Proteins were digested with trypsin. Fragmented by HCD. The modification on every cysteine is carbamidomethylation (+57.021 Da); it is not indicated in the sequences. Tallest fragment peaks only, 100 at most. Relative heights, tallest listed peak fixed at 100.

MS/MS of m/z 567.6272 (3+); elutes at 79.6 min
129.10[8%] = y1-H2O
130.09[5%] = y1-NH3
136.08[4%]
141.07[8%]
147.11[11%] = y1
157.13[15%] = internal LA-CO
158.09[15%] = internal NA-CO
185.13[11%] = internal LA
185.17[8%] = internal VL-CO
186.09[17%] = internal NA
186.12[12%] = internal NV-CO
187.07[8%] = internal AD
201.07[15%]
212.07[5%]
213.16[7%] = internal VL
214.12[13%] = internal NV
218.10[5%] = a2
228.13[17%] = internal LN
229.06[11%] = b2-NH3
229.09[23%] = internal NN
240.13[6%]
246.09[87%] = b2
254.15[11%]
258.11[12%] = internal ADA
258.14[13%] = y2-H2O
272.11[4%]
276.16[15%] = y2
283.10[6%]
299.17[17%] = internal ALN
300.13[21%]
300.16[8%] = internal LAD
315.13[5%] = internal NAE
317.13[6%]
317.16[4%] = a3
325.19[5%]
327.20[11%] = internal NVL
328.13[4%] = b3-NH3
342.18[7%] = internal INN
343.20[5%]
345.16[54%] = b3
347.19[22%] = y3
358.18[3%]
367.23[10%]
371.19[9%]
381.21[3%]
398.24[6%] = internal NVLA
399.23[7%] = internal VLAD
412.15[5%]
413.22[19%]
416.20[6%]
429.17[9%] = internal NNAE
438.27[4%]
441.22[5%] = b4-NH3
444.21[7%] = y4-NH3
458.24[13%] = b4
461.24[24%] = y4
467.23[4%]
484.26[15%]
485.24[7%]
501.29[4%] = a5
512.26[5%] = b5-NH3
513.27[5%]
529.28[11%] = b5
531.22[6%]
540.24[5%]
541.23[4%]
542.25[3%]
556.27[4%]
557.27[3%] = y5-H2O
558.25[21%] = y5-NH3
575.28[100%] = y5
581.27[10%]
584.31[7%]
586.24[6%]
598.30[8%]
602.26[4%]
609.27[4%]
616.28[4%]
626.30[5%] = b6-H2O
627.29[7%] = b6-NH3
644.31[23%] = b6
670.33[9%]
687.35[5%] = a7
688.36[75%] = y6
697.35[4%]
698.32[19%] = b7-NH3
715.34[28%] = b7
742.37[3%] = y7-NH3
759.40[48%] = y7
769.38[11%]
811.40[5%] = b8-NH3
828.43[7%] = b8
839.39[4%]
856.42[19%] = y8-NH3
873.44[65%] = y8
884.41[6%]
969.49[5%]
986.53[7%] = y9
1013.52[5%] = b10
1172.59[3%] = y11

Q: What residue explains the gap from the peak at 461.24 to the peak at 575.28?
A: The gap amounts to 114.04; the matching residue is asparagine (N) at residue mass 114.04.

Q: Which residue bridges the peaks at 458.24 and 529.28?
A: The match is alanine (A): gap 71.04, residue mass 71.04.

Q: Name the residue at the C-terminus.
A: It is lysine (K).

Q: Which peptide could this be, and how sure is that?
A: MNVLADALNAINNAEK
ID confidence: 99%
Lower-ranked matches: none

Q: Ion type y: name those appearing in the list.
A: y1, y2, y3, y4, y5, y6, y7, y8, y9 and y11.

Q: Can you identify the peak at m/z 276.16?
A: m/z 276.16 is identified as y2, representing the last 2 residues (EK), charge 1+.